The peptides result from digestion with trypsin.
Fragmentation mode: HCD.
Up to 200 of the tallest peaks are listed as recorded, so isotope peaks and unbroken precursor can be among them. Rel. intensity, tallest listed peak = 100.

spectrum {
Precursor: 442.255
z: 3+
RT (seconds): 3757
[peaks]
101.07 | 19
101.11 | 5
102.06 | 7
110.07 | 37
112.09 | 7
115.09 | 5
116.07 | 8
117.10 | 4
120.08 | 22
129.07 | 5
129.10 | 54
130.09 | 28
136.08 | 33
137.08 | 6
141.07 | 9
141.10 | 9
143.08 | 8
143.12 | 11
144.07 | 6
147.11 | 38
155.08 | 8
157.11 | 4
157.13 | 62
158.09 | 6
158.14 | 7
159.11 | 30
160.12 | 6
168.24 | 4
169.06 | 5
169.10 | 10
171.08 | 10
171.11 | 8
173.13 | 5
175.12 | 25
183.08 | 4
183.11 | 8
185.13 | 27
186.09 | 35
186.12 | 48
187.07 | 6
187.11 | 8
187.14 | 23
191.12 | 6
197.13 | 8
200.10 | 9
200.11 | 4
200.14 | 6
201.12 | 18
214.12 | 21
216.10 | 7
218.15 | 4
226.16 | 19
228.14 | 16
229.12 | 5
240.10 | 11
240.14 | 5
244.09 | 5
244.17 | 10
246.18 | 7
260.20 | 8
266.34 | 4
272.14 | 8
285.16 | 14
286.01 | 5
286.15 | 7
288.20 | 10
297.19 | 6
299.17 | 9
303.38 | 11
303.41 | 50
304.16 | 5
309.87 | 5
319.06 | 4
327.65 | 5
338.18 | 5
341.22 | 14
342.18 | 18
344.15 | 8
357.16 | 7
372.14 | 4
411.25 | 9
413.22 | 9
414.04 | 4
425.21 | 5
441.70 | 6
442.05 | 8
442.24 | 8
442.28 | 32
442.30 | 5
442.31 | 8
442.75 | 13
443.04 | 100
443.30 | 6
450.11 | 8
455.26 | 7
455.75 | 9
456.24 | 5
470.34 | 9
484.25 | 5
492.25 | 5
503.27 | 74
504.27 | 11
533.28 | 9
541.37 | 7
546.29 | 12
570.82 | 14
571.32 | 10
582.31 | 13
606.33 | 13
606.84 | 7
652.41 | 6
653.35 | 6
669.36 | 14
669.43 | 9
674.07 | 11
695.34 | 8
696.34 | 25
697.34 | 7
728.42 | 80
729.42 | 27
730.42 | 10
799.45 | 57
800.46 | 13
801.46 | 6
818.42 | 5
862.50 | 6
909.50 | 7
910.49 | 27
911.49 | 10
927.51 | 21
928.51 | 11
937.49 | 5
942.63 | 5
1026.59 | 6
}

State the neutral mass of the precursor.
1323.743 Da, from (m/z − 1.00728) × 3.

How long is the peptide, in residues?
12 residues long.

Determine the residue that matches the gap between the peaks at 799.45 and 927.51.
Gap 128.06: glutamine (Q), residue mass 128.06.

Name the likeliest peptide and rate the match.
- LANVQAPKPC(cam)VK, 0.99

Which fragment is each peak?
imm Q = 101.07, imm K = 101.11, y1-H2O = 129.10, y1-NH3 = 130.09, y1 = 147.11, a2 = 157.13, a2 13C = 158.14, b2 = 185.13, y2 = 246.18, int ANV = 285.16, int APK = 297.19, b3 = 299.17, int NVQ = 342.18, int PC(cam)V = 357.16, int ANVQ = 413.22, y8-NH3++ = 455.75, y4 = 503.27, y4 13C = 504.27, y10++ = 570.82, y10++ 13C = 571.32, int PKPC(cam)V = 582.31, y11++ = 606.33, y11++ 13C = 606.84, y6 = 728.42, y6 13C = 729.42, y6 13C2 = 730.42, y7 = 799.45, y7 13C = 800.46, y7 13C2 = 801.46, y8-NH3 = 910.49, y8-NH3 13C = 911.49, y8 = 927.51, y8 13C = 928.51

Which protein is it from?
GEO08278p1 (Gbp3, Q9VCT2), residues 72 to 83.